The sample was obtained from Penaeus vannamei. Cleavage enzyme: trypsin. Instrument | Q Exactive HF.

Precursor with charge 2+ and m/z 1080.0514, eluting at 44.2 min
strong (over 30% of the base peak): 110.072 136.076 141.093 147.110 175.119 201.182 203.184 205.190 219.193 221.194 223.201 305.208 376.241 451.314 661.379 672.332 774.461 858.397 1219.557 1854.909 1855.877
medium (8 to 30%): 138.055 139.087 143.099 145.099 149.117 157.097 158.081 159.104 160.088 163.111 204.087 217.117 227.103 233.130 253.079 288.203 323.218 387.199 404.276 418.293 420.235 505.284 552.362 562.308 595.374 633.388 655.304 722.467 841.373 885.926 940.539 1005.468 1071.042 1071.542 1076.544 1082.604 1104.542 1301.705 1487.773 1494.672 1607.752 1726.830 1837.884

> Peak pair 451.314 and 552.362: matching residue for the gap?
The observed gap, 101.048, agrees with the residue mass of threonine (T), 101.048.

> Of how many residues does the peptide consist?
17 residues in total.

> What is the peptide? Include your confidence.
RTELGDADFVDMSGLTK[iTRAQ8plex]
Estimated probability: 99%

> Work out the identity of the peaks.
b3: 387.199
y1: 451.314
y2: 552.362
b6-NH3: 655.304
b6: 672.332
y4: 722.467
b8-NH3: 841.373
b8: 858.397
y6: 940.539
b9: 1005.468
prec-H2O²⁺: 1071.042
prec-NH3²⁺: 1071.542
a10: 1076.544
b10: 1104.542
b11: 1219.557
y9: 1301.705
y11: 1487.773
b14: 1494.672
b15: 1607.752

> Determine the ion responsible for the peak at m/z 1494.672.
The peak at m/z 1494.672 belongs to b14, i.e. the first 14 residues (RTELGDADFVDMSG), charge 1+.

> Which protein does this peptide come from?
Gamma-glutamyltranspeptidase 1 (C7M84_013229, A0A3R7M6Q5), residues 269 to 285; it is shared, with other genes numbering 1.

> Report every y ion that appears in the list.
y1, y2, y4, y6, y9 and y11.